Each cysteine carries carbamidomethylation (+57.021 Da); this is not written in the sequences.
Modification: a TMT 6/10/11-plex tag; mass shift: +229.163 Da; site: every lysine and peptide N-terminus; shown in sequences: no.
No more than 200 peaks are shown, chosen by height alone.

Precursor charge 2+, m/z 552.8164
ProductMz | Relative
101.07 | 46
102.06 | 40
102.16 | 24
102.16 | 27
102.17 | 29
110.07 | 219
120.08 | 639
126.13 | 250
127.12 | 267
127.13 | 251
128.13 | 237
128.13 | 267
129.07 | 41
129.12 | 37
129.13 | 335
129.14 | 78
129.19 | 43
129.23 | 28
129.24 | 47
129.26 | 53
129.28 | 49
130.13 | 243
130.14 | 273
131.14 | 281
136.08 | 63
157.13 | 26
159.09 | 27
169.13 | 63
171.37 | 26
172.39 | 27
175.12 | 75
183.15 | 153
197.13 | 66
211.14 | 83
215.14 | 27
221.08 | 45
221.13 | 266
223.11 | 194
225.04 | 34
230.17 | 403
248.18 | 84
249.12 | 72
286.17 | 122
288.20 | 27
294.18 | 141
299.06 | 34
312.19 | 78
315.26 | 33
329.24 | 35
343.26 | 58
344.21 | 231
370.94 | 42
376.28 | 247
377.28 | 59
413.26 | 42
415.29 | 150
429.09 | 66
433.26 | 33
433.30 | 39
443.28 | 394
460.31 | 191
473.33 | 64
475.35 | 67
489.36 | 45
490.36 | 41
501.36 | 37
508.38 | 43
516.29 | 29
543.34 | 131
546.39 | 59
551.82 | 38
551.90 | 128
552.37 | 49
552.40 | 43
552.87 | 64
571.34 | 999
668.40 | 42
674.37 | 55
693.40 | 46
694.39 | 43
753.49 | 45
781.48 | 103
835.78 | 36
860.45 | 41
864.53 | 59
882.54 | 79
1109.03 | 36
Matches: {"NVQPLTFG": "very strong, 99%"}
Modified residues: only the fixed ones
Monoisotopic mass: 1103.6178 Da
Mass error: +0.4 ppm
Matched intensity: 67%
Cleavages seen: 5 of 7
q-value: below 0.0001
Protein match: Cytochrome c oxidase assembly factor 7 (Coa7, A6JYU7)
Location: 224-231
Observed mass: 1103.618 Da
Residues whose order the peaks leave open: P4-L5, F7-G8
Fragment ions: 101.07 (Imm-Q) | 120.08 (Imm-F) | 126.13 (reporter) | 127.12 (reporter) | 127.13 (reporter) | 128.13 (reporter) | 128.13 (reporter) | 129.12 (reporter) | 129.13 (reporter) | 129.14 (reporter) | 130.13 (reporter) | 130.14 (reporter) | 131.14 (reporter) | 183.15 (internal PL-CO) | 197.13 (internal LT-H2O) | 211.14 (internal PL) | 215.14 (internal LT) | 221.13 (internal TF-CO) | 223.11 (y2+) | 230.17 (tag ion) | 249.12 (internal TF) | 294.18 (internal PLT-H2O) | 312.19 (internal PLT) | 344.21 (b1+) | 415.29 (a2+) | 443.28 (b2+) | 516.29 (y5-H2O+) | 543.34 (a3+) | 571.34 (b3+) | 781.48 (b5+)

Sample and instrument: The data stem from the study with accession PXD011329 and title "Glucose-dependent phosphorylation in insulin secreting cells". The sample comes from Rattus norvegicus. Sample details: strain: INS-1E; material: cell lysate; medium: Krebs-Ringer bicarbonate HEPES buffer; multiplexed conditions: high glucose 16.7 mM and low glucose 2.5 mM at 5, 30 and 60 min. Digested with trypsin. The measurements were made on LTQ Orbitrap Elite.